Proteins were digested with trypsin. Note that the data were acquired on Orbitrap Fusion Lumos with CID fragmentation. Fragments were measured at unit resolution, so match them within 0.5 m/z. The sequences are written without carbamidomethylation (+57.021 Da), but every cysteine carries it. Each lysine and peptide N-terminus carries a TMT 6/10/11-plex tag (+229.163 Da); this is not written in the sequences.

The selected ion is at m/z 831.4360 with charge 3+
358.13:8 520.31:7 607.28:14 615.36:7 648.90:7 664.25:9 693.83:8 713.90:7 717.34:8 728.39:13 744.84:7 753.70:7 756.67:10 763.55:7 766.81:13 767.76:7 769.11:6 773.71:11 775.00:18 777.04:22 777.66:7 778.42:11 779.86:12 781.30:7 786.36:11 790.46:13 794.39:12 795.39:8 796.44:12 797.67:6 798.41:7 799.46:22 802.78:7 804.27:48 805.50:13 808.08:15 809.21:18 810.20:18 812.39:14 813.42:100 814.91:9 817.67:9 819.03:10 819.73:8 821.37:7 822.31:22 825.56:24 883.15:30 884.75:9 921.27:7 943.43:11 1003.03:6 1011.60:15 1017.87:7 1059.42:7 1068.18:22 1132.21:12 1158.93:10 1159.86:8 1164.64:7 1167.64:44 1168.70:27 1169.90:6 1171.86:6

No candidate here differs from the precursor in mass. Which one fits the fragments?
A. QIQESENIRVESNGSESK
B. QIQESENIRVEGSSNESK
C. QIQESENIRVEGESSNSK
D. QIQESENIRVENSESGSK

D, which is QIQESENIRVENSESGSK. Matches (b and y ions) = 12 for A, 11 for B, 11 for C and 14 for D.

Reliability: 0.99
Marked peaks: y14^2 at 883.15, precursor-18^3 at 825.56, y17^2 at 1068.18, y12^2 at 775.00, y16^2 at 1011.60, y4 at 607.28, b4 at 728.39, b14^2 at 943.43, b11^2 at 778.42, b9^2 at 664.25, b1 at 358.13, b10^2 at 713.90, b5-17 at 798.41, y3 at 520.31